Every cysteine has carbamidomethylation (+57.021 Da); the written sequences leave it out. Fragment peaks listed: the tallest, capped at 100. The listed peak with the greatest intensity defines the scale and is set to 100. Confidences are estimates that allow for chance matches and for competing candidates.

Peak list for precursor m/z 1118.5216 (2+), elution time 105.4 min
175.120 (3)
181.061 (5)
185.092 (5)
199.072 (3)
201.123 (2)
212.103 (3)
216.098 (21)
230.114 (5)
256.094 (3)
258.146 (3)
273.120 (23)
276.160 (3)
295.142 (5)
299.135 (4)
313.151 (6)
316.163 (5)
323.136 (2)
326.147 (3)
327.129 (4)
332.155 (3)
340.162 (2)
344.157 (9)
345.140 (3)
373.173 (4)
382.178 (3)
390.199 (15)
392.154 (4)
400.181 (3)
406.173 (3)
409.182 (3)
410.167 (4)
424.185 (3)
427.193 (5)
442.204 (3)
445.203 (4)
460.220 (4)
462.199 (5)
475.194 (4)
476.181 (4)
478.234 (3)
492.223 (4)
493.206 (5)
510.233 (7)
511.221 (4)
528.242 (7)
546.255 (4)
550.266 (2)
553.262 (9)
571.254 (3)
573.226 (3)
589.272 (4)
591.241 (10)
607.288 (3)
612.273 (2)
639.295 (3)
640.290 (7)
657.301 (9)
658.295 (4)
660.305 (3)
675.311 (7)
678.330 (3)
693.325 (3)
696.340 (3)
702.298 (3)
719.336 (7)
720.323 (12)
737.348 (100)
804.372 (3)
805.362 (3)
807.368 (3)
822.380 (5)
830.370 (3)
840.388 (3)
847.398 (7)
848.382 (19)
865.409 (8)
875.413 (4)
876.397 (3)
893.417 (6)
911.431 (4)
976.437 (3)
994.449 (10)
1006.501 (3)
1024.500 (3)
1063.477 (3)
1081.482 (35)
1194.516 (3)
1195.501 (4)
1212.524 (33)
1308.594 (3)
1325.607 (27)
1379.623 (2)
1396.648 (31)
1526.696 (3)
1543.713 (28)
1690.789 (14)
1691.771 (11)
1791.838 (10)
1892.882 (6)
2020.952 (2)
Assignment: SQGATTFFALMSEQPSYNEK
Match confidence: 0.99
Modified residues: none
Chemical formula: C98H146N24O34S
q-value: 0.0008
Species: Bombyx mori
Measured neutral mass: 2235.029 Da
Termini: one end was not made by the enzyme
Residues whose order the peaks leave open: S1-Q2, E19-K20
Peaks accounted for:
276.160 y2
390.199 y3
553.262 y4
640.290 y5
737.348 y6
865.409 y7
994.449 y8
1081.482 y9
1212.524 y10
1325.607 y11
1396.648 y12
1543.713 y13
1690.789 y14
1791.838 y15
1892.882 y16
2020.952 y18
216.098 b2
273.120 b3
344.157 b4
445.203 b5
546.255 b6
693.325 b7
840.388 b8
911.431 b9
1024.500 b10
258.146 y2-18
373.173 y3-17
719.336 y6-18
720.323 y6-17
847.398 y7-18
848.382 y7-17
976.437 y8-18
1063.477 y9-18
1194.516 y10-18
1195.501 y10-17
1308.594 y11-17
1379.623 y12-17
1526.696 y13-17
199.072 b2-17
256.094 b3-17
326.147 b4-18
327.129 b4-17
427.193 b5-18
528.242 b6-18
675.311 b7-18
822.380 b8-18
893.417 b9-18
1006.501 b10-18
316.163 a4
185.092 internal PS
212.103 internal GAT-18
230.114 internal GAT
295.142 internal QPS-18
313.151 internal QPS
345.140 internal SEQ
462.199 internal PSYN
476.181 internal MSEQ
591.241 internal PSYNE

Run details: Source species: Bombyx mori. Recorded for this sample: material: whole animal; time: egg, freshly laid (white); stage: egg. Enzymatic digestion was performed using trypsin. The instrument in this experiment was Orbitrap Exploris 480; ions were fragmented by HCD.